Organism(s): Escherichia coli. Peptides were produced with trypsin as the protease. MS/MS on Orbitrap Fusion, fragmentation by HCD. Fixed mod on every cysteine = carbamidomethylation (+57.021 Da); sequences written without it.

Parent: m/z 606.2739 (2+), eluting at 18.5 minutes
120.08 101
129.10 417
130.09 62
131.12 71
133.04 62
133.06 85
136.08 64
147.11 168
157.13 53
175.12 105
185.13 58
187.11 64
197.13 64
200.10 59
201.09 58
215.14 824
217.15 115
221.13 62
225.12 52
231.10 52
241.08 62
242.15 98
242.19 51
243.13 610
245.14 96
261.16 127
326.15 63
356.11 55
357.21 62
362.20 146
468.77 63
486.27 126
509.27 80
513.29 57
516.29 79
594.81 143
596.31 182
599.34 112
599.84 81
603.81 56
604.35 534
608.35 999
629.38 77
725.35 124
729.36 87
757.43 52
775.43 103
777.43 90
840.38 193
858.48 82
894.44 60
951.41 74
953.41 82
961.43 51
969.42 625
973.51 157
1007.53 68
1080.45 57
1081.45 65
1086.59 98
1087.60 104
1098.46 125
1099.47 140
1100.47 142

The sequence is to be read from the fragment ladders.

Taking the precursor at m/z 606.2739 with its charge of 2+, we get a neutral mass of 1210.533 Da.

y ladder (C-terminus first), start = water + proton (19.018):
y1 147.11: +128.09 = K
y2 261.16: +114.05 = N
y3 362.20: +101.04 = T
y4 509.27: +147.07 = F
y5 596.31: +87.04 = S
y6 725.35: +129.04 = E
y7 840.38: +115.03 = D
y8 969.42: +129.04 = E
y9 1098.46: +129.04 = perhaps E
Mass difference, last y ion to MH+: 113.08 = L/I

Combined: L[129.04]EDESFTNK. These steps give only the mass of each gap. L is written for L/I.

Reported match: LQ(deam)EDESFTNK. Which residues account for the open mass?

129.04 Da is Q(deam), whose residues add up to 129.043.
Its calculated mass is 1210.535 Da, and the precursor gives 1210.533.

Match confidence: secure, 99%
Peak labels: Imm-F = 120.08 | y1-H2O = 129.10 | y1-NH3 = 130.09 | y1 = 147.11 | a2 = 215.14 | b2-H2O = 225.12 | b2 = 243.13 | y2 = 261.16 | y3 = 362.20 | y4 = 509.27 | y5 = 596.31 | y6 = 725.35 | y7 = 840.38 | y8 = 969.42 | y9-H2O = 1080.45 | y9-H2O 13C = 1081.45 | y9 = 1098.46 | y9 13C = 1099.47 | y9 13C2 = 1100.47